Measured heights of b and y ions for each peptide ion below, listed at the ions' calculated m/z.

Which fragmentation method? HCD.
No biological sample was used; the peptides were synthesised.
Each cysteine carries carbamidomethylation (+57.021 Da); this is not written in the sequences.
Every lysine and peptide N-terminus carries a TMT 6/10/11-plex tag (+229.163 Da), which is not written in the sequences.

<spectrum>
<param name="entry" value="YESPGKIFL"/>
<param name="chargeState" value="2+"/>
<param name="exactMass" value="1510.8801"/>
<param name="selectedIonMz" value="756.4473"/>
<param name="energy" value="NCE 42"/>
<m_z>1120.640 1119.661 990.619 903.586 806.534 763.382 749.512 706.361 690.900 617.366 609.308 560.824 522.276 393.234 279.170</m_z>
<RelativeIntensity>3 7 16 46 7 13 8 3 7 20 68 77 100 68 5</RelativeIntensity>
<label>"b(6)" "y(8)" "y(7)" "y(6)" "y(5)" "b(5)" "y(4)" "b(4)" "b(8)^2" "b(7)^2" "b(3)" "b(6)^2" "b(2)" "b(1)" "y(2)"</label>
</spectrum>

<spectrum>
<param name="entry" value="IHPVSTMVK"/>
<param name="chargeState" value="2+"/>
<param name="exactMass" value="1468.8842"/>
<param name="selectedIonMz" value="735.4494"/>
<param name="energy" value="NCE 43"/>
<m_z>1127.644 990.586 893.533 864.514 794.464 707.432 676.434 606.385 577.366 480.313 475.344 376.276 343.254</m_z>
<RelativeIntensity>2 34 11 2 26 11 4 12 4 44 22 46 100</RelativeIntensity>
<label>"y(8)" "y(7)" "y(6)" "b(6)" "y(5)" "y(4)" "b(4)" "y(3)" "b(3)" "b(2)" "y(2)" "y(1)" "b(1)"</label>
</spectrum>

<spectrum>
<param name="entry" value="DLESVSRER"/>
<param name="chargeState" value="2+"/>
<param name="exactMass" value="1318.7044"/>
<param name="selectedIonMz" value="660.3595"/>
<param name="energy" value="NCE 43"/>
<m_z>1016.557 975.522 862.438 860.456 773.424 733.395 674.356 587.324 573.304 547.295 508.782 488.265 458.281 367.201 345.197 304.162 175.119</m_z>
<RelativeIntensity>6 14 6 15 30 9 52 41 26 4 23 36 26 5 85 20 100</RelativeIntensity>
<label>"b(7)" "y(8)" "y(7)" "b(6)" "b(5)" "y(6)" "b(4)" "b(3)" "b(8)^2" "y(4)" "b(7)^2" "y(8)^2" "b(2)" "y(6)^2" "b(1)" "y(2)" "y(1)"</label>
</spectrum>

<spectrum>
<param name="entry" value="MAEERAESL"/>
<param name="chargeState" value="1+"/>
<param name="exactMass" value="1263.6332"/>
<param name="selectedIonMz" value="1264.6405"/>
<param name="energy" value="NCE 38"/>
<m_z>1133.546 1046.514 917.471 904.437 846.434 704.357 690.333 575.315 561.290 432.248 361.211 219.134</m_z>
<RelativeIntensity>18 38 6 11 44 87 71 65 100 65 92 6</RelativeIntensity>
<label>"b(8)" "b(7)" "b(6)" "y(8)" "b(5)" "y(6)" "b(4)" "y(5)" "b(3)" "b(2)" "b(1)" "y(2)"</label>
</spectrum>